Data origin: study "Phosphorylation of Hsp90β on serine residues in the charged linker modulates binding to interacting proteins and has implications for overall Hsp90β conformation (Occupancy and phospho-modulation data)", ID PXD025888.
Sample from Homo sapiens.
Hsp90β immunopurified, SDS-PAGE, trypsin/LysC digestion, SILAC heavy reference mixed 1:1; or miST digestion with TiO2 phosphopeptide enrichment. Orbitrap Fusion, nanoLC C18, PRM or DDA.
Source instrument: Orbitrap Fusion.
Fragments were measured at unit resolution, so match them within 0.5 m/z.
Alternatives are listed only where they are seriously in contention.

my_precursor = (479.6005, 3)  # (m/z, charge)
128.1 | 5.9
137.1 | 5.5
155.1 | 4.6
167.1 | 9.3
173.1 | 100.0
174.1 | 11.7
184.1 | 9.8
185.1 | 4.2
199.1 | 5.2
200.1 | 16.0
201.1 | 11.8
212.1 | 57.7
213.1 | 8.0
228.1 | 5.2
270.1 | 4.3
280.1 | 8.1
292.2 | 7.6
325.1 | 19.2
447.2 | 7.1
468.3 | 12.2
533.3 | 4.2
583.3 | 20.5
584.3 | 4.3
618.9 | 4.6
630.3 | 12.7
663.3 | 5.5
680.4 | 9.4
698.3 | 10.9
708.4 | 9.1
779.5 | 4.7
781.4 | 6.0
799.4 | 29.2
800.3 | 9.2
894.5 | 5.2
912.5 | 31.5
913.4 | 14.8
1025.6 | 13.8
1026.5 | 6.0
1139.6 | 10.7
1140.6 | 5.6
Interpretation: SLPNILTDDR(+10)FK(+8)
Confidence: 99%
PTMs: a heavy SILAC label on R10 and a heavy SILAC label on K12; Elemental formula: C51[13C]12H103N11[15N]6O20; Monoisotopic mass: 1435.7790 Da; Bond coverage: 9 of 11; From protein: Nucleolar protein 10 (NOL10, Q9BSC4); Taxon: Homo sapiens; Observed mass: 1435.780 Da
Fragment assignments:
* 173.1 = a2
* 912.5 = y7
* 799.4 = y6
* 583.3 = y4
* 913.4 = y7 13C
* 1025.6 = y8
* 468.3 = y3
* 698.3 = y5
* 1139.6 = y9
* 184.1 = b2-NH3
* 680.4 = y5-H2O
* 800.3 = y6 13C
* 280.1 = b3-H2O
* 292.2 = y4²⁺
* 1026.5 = y8 13C
* 781.4 = y6-H2O
* 1140.6 = y9 13C
* 137.1 = y1-H2O
* 894.5 = y7-H2O
* 618.9 = y10²⁺
* 155.1 = y1
* 270.1 = a3
* 584.3 = y4 13C